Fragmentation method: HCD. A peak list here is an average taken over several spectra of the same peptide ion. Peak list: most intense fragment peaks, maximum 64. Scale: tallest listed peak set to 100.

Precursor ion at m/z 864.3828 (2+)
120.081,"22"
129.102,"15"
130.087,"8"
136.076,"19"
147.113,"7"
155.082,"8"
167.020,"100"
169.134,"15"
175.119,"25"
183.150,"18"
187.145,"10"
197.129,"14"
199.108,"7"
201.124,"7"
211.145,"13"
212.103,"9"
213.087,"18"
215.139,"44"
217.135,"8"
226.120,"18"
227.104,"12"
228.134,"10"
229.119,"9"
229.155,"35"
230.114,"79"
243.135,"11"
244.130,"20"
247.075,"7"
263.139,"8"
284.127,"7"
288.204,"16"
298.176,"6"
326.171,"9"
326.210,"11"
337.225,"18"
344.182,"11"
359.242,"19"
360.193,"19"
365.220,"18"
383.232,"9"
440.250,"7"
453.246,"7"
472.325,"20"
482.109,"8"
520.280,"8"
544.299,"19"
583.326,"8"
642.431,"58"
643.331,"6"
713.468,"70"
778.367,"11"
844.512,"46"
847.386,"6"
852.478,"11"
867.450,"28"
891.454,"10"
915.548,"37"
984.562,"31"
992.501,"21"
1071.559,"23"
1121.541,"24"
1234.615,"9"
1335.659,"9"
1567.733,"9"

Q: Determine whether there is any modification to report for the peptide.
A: Yes: carbamidomethylation on C3.

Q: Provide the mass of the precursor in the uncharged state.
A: Taking the proton mass 1.00728 off the m/z and then multiplying by 2 gives 1726.751 Da.

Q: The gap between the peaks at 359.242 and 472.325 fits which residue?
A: Spacing 113.083 -> leucine or isoleucine (L/I), residue mass 113.084.

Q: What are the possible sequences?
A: MDC[Carbamidomethyl]SSECAMAGLLALR
Estimated confidence: 0.99

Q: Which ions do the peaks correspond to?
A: y1 = 175.119, y2 = 288.204, y3 = 359.242, y4 = 472.325, y6 = 642.431, y7 = 713.468, y8 = 844.512, y9 = 915.548, b2 = 247.075

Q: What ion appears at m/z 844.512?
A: The ion observed at m/z 844.512 is y8. It represents the last 8 residues (MAGLLALR), charge 1+.

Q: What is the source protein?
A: Phosphoglucomutase (pgm, P36938), residues 279 to 294.

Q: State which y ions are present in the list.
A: y1, y2, y3, y4, y6, y7, y8 and y9.

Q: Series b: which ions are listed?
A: b2.